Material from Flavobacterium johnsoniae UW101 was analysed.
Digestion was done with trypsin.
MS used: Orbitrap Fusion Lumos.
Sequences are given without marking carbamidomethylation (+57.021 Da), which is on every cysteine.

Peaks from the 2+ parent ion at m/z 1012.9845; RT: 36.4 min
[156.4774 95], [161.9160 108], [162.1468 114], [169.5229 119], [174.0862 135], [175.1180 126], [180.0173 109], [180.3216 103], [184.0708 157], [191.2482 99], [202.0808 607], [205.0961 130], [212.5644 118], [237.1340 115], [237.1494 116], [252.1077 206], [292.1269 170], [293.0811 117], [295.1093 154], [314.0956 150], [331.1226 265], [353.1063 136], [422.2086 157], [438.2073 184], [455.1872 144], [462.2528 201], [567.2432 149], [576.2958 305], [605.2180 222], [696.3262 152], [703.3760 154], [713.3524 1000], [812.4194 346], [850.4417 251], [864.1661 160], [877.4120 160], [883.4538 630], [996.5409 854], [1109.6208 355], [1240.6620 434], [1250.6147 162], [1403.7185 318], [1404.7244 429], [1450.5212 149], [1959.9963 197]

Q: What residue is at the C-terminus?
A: K = lysine.

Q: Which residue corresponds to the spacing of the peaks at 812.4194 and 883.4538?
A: The spacing comes out at 71.0344. That corresponds to alanine (A), residue mass 71.0371.

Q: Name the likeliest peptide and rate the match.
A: NSESGFYMILAVHNSVEK (prob. 99%)

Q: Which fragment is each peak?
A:
y6+ 713.35
y9+ 996.54
y8+ 883.45
b2+ 202.08
y11+ 1240.66
y12+ M+1 1404.72
y10+ 1109.62
y7+ 812.42
y12+ 1403.72
y5+ 576.30
b3+ 331.12
b6-NH3+ 605.22
internal-HN 252.11
y4+ 462.25
internal-VHNS 438.21
internal-SGF 292.13
internal-AVHN 422.21
b2-H2O+ 184.07
internal-YM 295.11
y6-NH3+ 696.33
b3-NH3+ 314.10
internal-SGFY 455.19
a2+ 174.09
internal-GF 205.10
internal-VH 237.13